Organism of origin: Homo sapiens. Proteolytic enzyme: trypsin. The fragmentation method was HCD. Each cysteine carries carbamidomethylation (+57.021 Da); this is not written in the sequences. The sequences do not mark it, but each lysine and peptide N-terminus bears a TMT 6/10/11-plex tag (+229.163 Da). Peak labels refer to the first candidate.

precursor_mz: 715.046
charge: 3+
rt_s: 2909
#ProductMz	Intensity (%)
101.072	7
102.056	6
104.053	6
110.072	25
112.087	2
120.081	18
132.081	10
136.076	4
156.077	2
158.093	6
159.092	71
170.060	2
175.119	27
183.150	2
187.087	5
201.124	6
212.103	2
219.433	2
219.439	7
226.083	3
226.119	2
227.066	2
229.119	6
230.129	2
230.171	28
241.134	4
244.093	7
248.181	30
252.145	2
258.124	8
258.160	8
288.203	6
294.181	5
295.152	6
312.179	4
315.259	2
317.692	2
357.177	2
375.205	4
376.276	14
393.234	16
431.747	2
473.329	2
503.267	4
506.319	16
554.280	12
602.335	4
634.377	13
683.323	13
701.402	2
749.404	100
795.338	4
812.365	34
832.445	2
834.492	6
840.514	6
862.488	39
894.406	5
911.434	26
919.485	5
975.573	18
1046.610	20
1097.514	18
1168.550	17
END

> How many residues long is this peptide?
Its length is 15 residues.

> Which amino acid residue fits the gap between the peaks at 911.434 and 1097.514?
With a residue mass of 186.079, tryptophan (W) matches the gap of 186.080.

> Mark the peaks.
ion	m/z
b4	749.404
W immonium	159.092
b5	862.488
y6	812.365
intact tag	230.171
y1	175.119
y7	911.434
H immonium	110.072
b7	1046.610
y8	1097.514
b6	975.573
y9	1168.550
b1	393.234
b2	506.319
y5	683.323
b3	634.377
y4	554.280
int AW	258.124
int QD	244.093
Q immonium	101.072
a5	834.492
int DL-CO	201.124
E immonium	102.056
y2-NH3	295.152
y1-NH3	158.093
int DL	229.119
y7-NH3	894.406
Y immonium	136.076
y6-NH3	795.338
y2	312.179
R-NH3 immonium	112.087
int AW-CO	230.129
int LQD	357.177

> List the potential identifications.
YLQDLLAWVEENQHR (99%)

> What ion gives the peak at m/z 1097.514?
m/z 1097.514 is y8: the last 8 residues (WVEENQHR), charge 1+.

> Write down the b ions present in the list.
b1, b2, b3, b4, b5, b6 and b7.

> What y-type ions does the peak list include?
y1, y2, y4, y5, y6, y7, y8 and y9.